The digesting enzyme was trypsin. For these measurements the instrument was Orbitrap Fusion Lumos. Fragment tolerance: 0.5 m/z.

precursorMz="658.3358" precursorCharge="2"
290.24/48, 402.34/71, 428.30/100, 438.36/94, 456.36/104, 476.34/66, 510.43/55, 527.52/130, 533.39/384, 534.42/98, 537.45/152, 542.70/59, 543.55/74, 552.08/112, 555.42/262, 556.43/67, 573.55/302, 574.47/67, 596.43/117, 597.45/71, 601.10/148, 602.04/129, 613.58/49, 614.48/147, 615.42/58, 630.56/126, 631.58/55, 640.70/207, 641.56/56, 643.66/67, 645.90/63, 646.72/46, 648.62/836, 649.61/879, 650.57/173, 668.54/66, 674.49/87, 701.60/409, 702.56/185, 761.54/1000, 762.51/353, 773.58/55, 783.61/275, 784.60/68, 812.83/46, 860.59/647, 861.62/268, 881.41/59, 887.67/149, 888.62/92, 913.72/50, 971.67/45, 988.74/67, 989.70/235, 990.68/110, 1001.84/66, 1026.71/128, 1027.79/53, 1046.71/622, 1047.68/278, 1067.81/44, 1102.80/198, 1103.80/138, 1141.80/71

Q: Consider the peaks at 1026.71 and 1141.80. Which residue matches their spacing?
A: The gap amounts to 115.09; the matching residue is aspartate (D) at residue mass 115.03.

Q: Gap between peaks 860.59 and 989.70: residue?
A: With a residue mass of 129.04, glutamate (E) matches the gap of 129.11.

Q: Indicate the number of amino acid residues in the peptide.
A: Number of residues: 12.

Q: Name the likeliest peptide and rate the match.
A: LGVGEVIDGWDR
Match confidence: 0.99
Other possibilities: none

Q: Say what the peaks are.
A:
290.24 → y2
438.36 → b5-H2O
456.36 → b5
476.34 → y3
527.52 → a6
533.39 → y4
534.42 → y4 M+1
537.45 → b6-H2O
555.42 → b6
556.43 → b6 M+1
573.55 → y10²⁺
648.62 → y5
649.61 → p-H2O²⁺
668.54 → b7
761.54 → y6
762.51 → y6 M+1
783.61 → b8
784.60 → b8 M+1
860.59 → y7
861.62 → y7 M+1
971.67 → y8-H2O
989.70 → y8
990.68 → y8 M+1
1026.71 → b10
1027.79 → b10 M+1
1046.71 → y9
1047.68 → y9 M+1
1141.80 → b11